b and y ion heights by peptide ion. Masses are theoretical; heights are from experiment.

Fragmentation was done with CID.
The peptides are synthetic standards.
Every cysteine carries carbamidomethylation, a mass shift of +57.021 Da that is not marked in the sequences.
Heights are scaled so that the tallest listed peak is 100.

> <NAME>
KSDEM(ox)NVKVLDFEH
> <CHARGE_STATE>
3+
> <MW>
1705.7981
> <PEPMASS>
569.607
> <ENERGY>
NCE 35
285.119 / 2 y2
330.653 / 1 y5 2+
331.161 / 3 b3
361.145 / 1 b6 2+
380.187 / 2 y6 2+
432.188 / 23 y3
444.235 / 5 y7 2+
460.204 / 3 b4
474.726 / 1 b8 2+
493.769 / 5 y8 2+
524.261 / 10 b9 2+
547.215 / 14 y4
550.790 / 3 y9 2+
580.803 / 4 b10 2+
607.239 / 3 b5
624.308 / 10 y10 2+
638.316 / 19 b11 2+
660.299 / 17 y5
688.829 / 8 y11 2+
711.850 / 2 b12 2+
721.282 / 6 b6
746.343 / 15 y12 2+
759.367 / 18 y6
776.372 / 32 b13 2+
789.859 / 100 y13 2+
820.351 / 18 b7
887.462 / 8 y7
948.445 / 4 b8
//

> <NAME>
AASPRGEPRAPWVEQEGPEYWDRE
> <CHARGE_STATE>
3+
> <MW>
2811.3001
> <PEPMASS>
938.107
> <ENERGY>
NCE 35
304.162 / 7 y2
461.746 / 4 b9 2+
483.267 / 3 b5
497.265 / 1 b10 2+
540.289 / 2 b6
605.268 / 3 y4
638.831 / 2 b12 2+
669.331 / 40 b7
688.365 / 2 b13 2+
752.886 / 15 b14 2+
766.384 / 4 b8
768.331 / 12 y5
816.916 / 5 b15 2+
861.873 / 6 y13 2+
881.437 / 28 b16 2+
897.374 / 2 y6
909.948 / 8 b17 2+
922.485 / 4 b9
994.427 / 5 y7
1022.995 / 23 b19 2+
1023.969 / 4 y16 2+
1051.448 / 24 y8
1072.495 / 100 y17 2+
1090.575 / 3 b11
1104.527 / 8 b20 2+
1165.527 / 7 y19 2+
1180.491 / 4 y9
1197.567 / 4 b21 2+
1255.080 / 50 b22 2+
1292.104 / 5 y21 2+
1308.549 / 5 y10
1437.592 / 3 y11
1536.660 / 1 y12
1819.792 / 2 y14
//

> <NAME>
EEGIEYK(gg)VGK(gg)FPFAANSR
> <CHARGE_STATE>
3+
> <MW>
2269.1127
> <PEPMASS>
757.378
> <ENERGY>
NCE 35
259.092 / 1 b2
262.151 / 1 y2
316.114 / 4 b3
376.194 / 4 y3
381.698 / 34 y7 2+
429.198 / 4 b4
447.231 / 24 y4
455.233 / 17 y8 2+
518.268 / 22 y5
531.759 / 2 b8 2+
558.241 / 3 b5
576.301 / 9 y9 2+
604.812 / 24 y10 2+
654.346 / 23 y11 2+
665.337 / 19 y6
681.338 / 14 b10 2+
721.304 / 4 b6
762.389 / 100 y7
775.415 / 27 y12 2+
803.399 / 3 b12 2+
856.947 / 55 y13 2+
876.933 / 3 b13 2+
909.458 / 44 y8
912.452 / 18 b14 2+
921.468 / 35 y14 2+
947.970 / 2 b15 2+
963.442 / 4 b7
978.010 / 4 y15 2+
1004.992 / 1 b16 2+
1006.521 / 18 y16 2+
1048.508 / 2 b17 2+
1062.510 / 11 b8
1119.532 / 3 b9
1151.596 / 1 y9
1208.617 / 4 y10
1307.686 / 1 y11
1361.670 / 2 b10
1508.738 / 4 b11
//

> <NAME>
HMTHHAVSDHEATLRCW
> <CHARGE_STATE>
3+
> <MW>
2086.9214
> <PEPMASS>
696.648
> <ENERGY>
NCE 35
269.107 / 17 b2
322.640 / 2 b5 2+
358.158 / 6 b6 2+
365.128 / 4 y2
370.154 / 4 b3
407.693 / 3 b7 2+
507.213 / 4 b4
508.722 / 9 b9 2+
521.229 / 8 y3
536.753 / 35 y8 2+
577.251 / 16 b10 2+
594.267 / 6 y9 2+
634.313 / 15 y4
637.783 / 9 y10 2+
641.773 / 38 b11 2+
644.272 / 6 b5
677.291 / 18 b12 2+
687.317 / 8 y11 2+
715.309 / 5 b6
722.836 / 12 y12 2+
727.815 / 3 b13 2+
735.361 / 17 y5
784.357 / 3 b14 2+
791.365 / 29 y13 2+
806.398 / 40 y6
814.378 / 7 b7
859.894 / 29 y14 2+
862.408 / 12 b15 2+
901.410 / 21 b8
910.418 / 100 y15 2+
935.440 / 23 y7
942.423 / 2 b16 2+
975.939 / 29 y16 2+
1016.437 / 17 b9
1072.499 / 13 y8
1187.526 / 2 y9
1274.558 / 6 y10
1373.627 / 3 y11
//

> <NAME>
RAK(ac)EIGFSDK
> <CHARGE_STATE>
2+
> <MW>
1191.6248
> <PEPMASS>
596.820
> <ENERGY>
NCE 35
262.140 / 23 y2
349.172 / 35 y3
398.251 / 7 b3
466.253 / 2 b8 2+
496.240 / 10 y4
527.294 / 53 b4
553.262 / 32 y5
640.378 / 41 b5
666.346 / 36 y6
697.399 / 41 b6
795.388 / 6 y7
844.468 / 79 b7
931.500 / 47 b8
965.494 / 3 y8
1036.531 / 7 y9
1046.526 / 100 b9
//